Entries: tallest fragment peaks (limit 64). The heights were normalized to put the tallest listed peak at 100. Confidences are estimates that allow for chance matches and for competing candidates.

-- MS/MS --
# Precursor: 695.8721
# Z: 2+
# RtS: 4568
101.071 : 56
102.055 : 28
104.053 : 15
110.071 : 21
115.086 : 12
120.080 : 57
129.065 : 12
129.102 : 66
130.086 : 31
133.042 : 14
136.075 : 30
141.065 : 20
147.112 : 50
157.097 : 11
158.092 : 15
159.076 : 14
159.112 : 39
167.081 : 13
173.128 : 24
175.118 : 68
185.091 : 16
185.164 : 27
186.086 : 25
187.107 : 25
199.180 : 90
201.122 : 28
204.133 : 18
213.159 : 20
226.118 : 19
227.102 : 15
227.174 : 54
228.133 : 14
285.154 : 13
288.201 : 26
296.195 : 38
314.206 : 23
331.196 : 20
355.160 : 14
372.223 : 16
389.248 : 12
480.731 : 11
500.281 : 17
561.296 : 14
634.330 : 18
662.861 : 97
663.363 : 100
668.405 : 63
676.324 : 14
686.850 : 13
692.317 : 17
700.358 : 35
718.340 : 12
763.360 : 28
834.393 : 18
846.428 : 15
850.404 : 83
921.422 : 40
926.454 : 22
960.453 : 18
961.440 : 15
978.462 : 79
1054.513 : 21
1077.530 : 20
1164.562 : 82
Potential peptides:
#1 LLSVQSENMTLR (confident)
Formula: C58H103N17O20S
Intensity explained: 39%
Source protein: GRIP and coiled-coil domain containing 2 (GCC2, A0A671X7U7)
Position in protein: 1368-1379
Protein's organism: Sparus aurata
Neutral mass: 1389.730 Da
Fragment matches: 101.071 [imm Q]; 102.055 [imm E]; 104.053 [imm M]; 158.092 [y1-NH3]; 175.118 [y1]; 199.180 [a2]; 227.174 [b2]; 288.201 [y2]; 296.195 [b3-H2O]; 314.206 [b3]; 372.223 [y3-NH3]; 389.248 [y3]; 480.731 [y8-H2O^2+]; 634.330 [y5]; 850.404 [y7]; 960.453 [y8-H2O]; 961.440 [y8-NH3]; 978.462 [y8]; 1077.530 [y9]; 1164.562 [y10]

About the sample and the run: The sample was taken from Sparus aurata. Sample conditions: material: skin mucus; treatment: hypoxia. Enzymatic digestion was performed using trypsin. What were the spectra measured on? Q Exactive.